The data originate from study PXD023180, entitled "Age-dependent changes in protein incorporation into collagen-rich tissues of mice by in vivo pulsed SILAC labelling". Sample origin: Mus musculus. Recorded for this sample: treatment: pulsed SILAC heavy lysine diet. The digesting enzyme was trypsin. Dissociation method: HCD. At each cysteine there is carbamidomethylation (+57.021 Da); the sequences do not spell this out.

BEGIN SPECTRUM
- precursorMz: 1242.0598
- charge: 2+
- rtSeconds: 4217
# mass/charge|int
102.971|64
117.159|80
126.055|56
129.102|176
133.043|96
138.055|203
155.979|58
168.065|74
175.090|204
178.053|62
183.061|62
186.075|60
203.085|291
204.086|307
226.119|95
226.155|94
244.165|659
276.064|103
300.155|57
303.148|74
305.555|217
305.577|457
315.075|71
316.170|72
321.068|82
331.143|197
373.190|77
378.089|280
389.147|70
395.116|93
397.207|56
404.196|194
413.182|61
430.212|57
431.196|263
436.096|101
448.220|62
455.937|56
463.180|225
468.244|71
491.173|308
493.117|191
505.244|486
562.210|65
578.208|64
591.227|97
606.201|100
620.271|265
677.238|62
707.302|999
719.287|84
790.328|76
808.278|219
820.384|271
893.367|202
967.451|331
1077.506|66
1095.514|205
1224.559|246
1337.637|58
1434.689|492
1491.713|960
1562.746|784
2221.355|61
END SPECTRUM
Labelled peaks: 244.17 y2 +PK; 404.20 y3 +C; 505.24 y4 +T; 620.27 y5 +D; 707.30 y6 +S; 820.38 y7 +I; 967.45 y8 +F; 1095.51 y9 +Q; 1224.56 y10 +E; 1337.64 y11 +L; 1434.69 y12 +P; 1491.71 y13 +G; 1562.75 y14 +A; 203.09 b2 +MA; 316.17 b3 +L; 431.20 b4 +D; 591.23 b5 +C; 808.28 b7 +CG; 129.10 y1-H2O; 226.16 y2-H2O; 1077.51 y9-H2O; 413.18 b4-H2O; 175.09 a2; 226.12 internal-AGP; 276.06 internal-DC; 300.16 internal-ALD; 321.07 internal-CC; 331.14 internal-CGI; 378.09 internal-CCG; 389.15 internal-LDC; 397.21 internal-GPLE; 436.10 internal-DCC; 468.24 internal-PLEQ; 491.17 internal-CCGI; 493.12 internal-DCCG; 133.04 imm(C(cam))
Rank 1: MALDCCGIAGPLEQFISDTCPK
Reliability: high, 99%
Chemical formula: C104H167N27O35S4; Calculated mass: 2482.1001 Da; Precursor mass error: +2.0 ppm; Matched intensity: 75%; Bond coverage: 18 of 21; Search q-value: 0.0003; From protein: CD9 antigen (Cd9, P40240); Neutral mass: 2482.105 Da; Cleavage: one end was not made by the enzyme; Order not fixed by the main ion series: M1-A2, C6-G7, P21-K22